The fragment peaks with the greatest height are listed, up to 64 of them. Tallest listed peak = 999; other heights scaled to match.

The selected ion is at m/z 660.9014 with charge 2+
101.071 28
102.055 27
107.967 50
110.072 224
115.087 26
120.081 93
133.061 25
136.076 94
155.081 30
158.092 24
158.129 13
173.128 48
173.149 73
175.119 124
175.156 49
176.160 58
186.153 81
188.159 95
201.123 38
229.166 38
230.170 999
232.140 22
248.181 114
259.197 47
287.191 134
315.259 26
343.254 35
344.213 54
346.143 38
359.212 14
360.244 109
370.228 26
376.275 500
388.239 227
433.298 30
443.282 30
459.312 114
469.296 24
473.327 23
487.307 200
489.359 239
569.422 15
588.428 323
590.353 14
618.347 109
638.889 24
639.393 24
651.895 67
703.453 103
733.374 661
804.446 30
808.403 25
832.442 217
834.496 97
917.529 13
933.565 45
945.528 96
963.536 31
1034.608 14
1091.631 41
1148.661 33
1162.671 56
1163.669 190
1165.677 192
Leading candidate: [TMT6plex]-GTVMDVLK[TMT6plex]
Estimated confidence: near certain, 99%
Molecular formula: C53[13C]8H107N11[15N]2O16S
Calculated mass: 1319.7889 Da
Bonds covered: 7 of 7
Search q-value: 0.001
Taxon: Homo sapiens
Cleavage: one end was not made by the enzyme
Residues the ladder does not order: none
Ion assignments: 376.28: y1, 489.36: y2, 588.43: y3, 703.45: y4, 834.50: y5, 933.57: y6, 1034.61: y7, 287.19: b1, 388.24: b2, 487.31: b3, 618.35: b4, 733.37: b5, 832.44: b6, 945.53: b7, 370.23: b2-H2O, 469.30: b3-H2O, 259.20: a1, 360.24: a2, 459.31: a3, 590.35: a4, 804.45: a6, 917.53: a7, 651.90: precursor-H2O²⁺, 173.13: internal-TV-CO, 201.12: internal-TV, 346.14: internal-VMD, 230.17: cleaved tag

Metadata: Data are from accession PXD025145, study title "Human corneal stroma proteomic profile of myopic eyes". The specimen is from Homo sapiens. Sample conditions: run type: fraction series; material: corneal stroma tissue (surgical lenticule); clinical group: myopia; tmt channels: low myopia (3 pools) and high myopia (3 pools); fraction: fraction 11. Cleaved with trypsin. Acquisition: HCD on Q Exactive.